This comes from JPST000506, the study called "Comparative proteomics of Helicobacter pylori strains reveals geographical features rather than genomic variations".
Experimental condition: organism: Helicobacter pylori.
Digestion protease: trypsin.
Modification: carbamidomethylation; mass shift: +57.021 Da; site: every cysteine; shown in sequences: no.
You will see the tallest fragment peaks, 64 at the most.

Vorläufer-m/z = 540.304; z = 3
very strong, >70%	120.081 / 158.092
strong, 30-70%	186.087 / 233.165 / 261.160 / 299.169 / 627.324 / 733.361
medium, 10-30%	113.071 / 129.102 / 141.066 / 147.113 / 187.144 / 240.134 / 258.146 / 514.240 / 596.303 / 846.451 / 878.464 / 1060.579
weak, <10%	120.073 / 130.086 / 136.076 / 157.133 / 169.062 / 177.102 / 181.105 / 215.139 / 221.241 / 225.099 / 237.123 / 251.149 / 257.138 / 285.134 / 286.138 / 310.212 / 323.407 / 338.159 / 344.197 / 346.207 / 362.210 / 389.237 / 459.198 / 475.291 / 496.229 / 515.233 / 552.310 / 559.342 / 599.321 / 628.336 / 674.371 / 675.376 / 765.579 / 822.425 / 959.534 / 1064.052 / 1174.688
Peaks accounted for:
* 147.113 = y1
* 346.207 = y3
* 596.303 = y5
* 733.361 = y6
* 846.451 = y7
* 959.534 = y8
* 1060.579 = y9
* 186.087 = b2
* 299.169 = b3
* 129.102 = y1-H2O
* 130.086 = y1-NH3
* 258.146 = y2-NH3
* 169.062 = b2-NH3
* 628.336 = b11-H2O++
* 158.092 = a2
* 187.144 = int(IT-CO)
* 215.139 = int(IT)
* 225.099 = int(HS)
* 233.165 = int(IF-CO)
* 251.149 = int(LH)
* 261.160 = int(IF)
* 344.197 = int(FIT-H2O)
* 362.210 = int(FIT)
* 459.198 = int(HSYA)
* 475.291 = int(IFIT)
* 120.081 = imm F
* 136.076 = imm Y
Rank 1: NAIFITLLHSYAQK [99%]
Modifications: none
Molecular formula: C76H119N19O20
Calculated monoisotopic mass: 1617.8879 Da
Matched intensity: 69%
Cleavages seen: 9 of 13
Source protein: 7-cyano-7-deazaguanine synthase (queC, O25356)
Species: Helicobacter pylori
Order not shown by the fragments: N1-A2, F4-I5, S10-Y11, A12-Q13
Likely co-fragmented peptide: HFASALLGFDGLIEK [z=3] - b2 285.134, y3 389.237, b5 514.240, y5 559.342, b6 627.324, y6 674.371, y8 878.464